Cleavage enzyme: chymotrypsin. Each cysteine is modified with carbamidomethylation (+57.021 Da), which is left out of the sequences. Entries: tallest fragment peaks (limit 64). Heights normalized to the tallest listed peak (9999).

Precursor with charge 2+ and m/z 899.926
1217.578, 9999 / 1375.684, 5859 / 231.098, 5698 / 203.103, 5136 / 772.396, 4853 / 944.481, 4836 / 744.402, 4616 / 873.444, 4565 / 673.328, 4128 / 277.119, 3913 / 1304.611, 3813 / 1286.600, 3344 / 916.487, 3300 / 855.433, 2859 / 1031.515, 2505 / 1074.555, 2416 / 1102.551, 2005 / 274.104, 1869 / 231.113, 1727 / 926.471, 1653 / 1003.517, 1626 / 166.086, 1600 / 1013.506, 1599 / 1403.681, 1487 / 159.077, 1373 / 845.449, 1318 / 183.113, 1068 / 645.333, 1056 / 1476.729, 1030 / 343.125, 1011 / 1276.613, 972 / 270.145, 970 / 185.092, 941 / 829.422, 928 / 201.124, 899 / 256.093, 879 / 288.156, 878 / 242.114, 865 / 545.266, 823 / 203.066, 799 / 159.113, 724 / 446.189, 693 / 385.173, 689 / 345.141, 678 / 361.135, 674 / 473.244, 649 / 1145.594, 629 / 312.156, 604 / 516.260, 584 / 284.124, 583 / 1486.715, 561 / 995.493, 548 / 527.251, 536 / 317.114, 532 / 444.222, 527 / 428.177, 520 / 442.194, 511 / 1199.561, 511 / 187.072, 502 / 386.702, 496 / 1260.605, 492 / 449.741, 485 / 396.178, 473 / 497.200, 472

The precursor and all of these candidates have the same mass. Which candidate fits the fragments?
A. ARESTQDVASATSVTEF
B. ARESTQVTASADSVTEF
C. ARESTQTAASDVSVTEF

Best fit: B
Matches among the b and y ions: 8 for A, 14 for B and 8 for C.

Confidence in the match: high
Fragment ions: 1217.578 (b12), 1375.684 (a14), 231.098 (int(TE)), 203.103 (int(TE-CO)), 772.396 (b7), 944.481 (b9), 744.402 (a7), 873.444 (b8), 673.328 (b6), 277.119 (y2-H2O), 1304.611 (b13), 1286.600 (b13-H2O), 916.487 (a9), 855.433 (b8-H2O), 1031.515 (b10), 1074.555 (a11), 1102.551 (b11), 274.104 (int(SAD)), 926.471 (b9-H2O), 1003.517 (a10), 166.086 (y1), 1013.506 (b10-H2O), 1403.681 (b14), 159.077 (int(AS)), 845.449 (a8), 183.113 (int(VT-H2O)), 645.333 (a6), 1276.613 (a13), 270.145 (int(SVT-H2O)), 201.124 (int(VT)), 256.093 (int(SAD-H2O)), 288.156 (int(SVT)), 545.266 (b5), 203.066 (int(DS)), 446.189 (int(ESTQ)), 345.141 (int(ASAD)), 361.135 (int(SADS)), 516.260 (b10++), 1486.715 (b15-H2O), 444.222 (b4), 1199.561 (b12-H2O), 187.072 (int(AD)), 396.178 (y3)